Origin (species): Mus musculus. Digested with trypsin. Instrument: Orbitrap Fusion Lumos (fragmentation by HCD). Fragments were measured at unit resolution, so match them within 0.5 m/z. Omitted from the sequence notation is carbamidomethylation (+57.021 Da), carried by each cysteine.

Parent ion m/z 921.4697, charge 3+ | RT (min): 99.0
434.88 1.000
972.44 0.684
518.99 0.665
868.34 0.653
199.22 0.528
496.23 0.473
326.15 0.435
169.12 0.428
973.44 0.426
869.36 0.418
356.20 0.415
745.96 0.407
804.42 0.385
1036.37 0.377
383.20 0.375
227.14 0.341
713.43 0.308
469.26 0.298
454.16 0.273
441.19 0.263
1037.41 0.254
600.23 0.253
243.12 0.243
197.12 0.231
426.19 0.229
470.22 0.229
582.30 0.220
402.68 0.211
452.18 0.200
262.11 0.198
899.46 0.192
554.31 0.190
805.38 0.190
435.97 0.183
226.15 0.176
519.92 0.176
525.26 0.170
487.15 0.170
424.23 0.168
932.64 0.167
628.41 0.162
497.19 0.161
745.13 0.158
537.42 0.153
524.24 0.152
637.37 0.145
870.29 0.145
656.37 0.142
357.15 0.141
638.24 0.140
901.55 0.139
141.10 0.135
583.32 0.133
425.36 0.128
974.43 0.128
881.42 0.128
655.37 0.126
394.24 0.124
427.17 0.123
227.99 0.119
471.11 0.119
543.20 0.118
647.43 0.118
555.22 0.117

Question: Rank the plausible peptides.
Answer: ILGGQLMSVSSSLPVEGAPAPQM[+15.9949]PHSR
ID confidence: 0.99
Close rivals: none in contention

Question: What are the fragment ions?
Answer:
* 199.22 = a2
* 227.14 = b2
* 262.11 = y2
* 434.88 = y7++
* 452.18 = b5-NH3
* 469.26 = b5
* 496.23 = y4
* 497.19 = y4 isotope
* 518.99 = y9++
* 554.31 = a6 or y10++
* 582.30 = b6
* 628.41 = b13-H2O++
* 637.37 = b13++
* 647.43 = y12++
* 713.43 = b7
* 868.34 = y7
* 869.36 = y7 isotope
* 881.42 = b9-H2O
* 899.46 = b9
* 932.64 = y18++
* 1036.37 = y9
* 1037.41 = y9 isotope

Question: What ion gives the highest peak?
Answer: m/z 434.88, ion y7++, the last 7 residues (PQMPHSR), charge 2+.

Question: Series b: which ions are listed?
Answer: b2, b5, b6, b7, b9 and b13.

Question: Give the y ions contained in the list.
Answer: y2, y4, y7, y9, y12 and y18.